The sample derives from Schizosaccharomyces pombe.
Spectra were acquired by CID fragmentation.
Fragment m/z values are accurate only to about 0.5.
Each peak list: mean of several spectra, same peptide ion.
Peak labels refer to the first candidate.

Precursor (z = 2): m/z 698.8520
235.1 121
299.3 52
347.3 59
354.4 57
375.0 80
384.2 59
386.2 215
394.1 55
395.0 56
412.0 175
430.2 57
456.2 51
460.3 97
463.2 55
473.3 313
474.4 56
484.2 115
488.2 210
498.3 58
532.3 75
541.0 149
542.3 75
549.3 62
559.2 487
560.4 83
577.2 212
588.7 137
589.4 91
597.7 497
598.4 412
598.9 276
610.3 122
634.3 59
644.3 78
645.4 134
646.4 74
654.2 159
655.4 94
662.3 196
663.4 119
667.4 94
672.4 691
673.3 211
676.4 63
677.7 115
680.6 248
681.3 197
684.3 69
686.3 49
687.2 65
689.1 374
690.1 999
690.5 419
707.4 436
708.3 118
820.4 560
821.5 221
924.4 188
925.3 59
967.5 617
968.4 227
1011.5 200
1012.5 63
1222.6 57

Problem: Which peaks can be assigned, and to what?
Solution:
386.2 → y3 +PNR
473.3 → y4 +S
610.3 → y5 +H
707.4 → y6 +P
354.4 → y6^2
820.4 → y7 +I
967.5 → y8 +F
484.2 → y8^2
541.0 → y9^2 +L
597.7 → y11^2 +GG
430.2 → b5
577.2 → b6 +F
924.4 → b9 +IPH
1011.5 → b10 +S
1222.6 → b12 +PN
456.2 → y4-17
559.2 → b6-18
672.4 → b7-18
549.3 → a6
662.3 → a7
690.1 → parent-18^2
474.4 → y4+i
673.3 → b7-18+i
708.3 → y6+i
821.5 → y7+i
925.3 → b9+i
968.4 → y8+i
1012.5 → b10+i

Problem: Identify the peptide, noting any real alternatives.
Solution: SDGGLFIPHSPNR, probability 99%

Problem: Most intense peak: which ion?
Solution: You are looking at parent-18^2 at m/z 690.1, which corresponds to the whole peptide after loss of water.

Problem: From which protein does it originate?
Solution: Large ribosomal subunit protein uL18A (rpl501, P52822), residues 167 to 179 (not unique: other genes encoding it, 1).

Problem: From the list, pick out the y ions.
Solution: y3, y4, y5, y6, y7, y8, y9 and y11.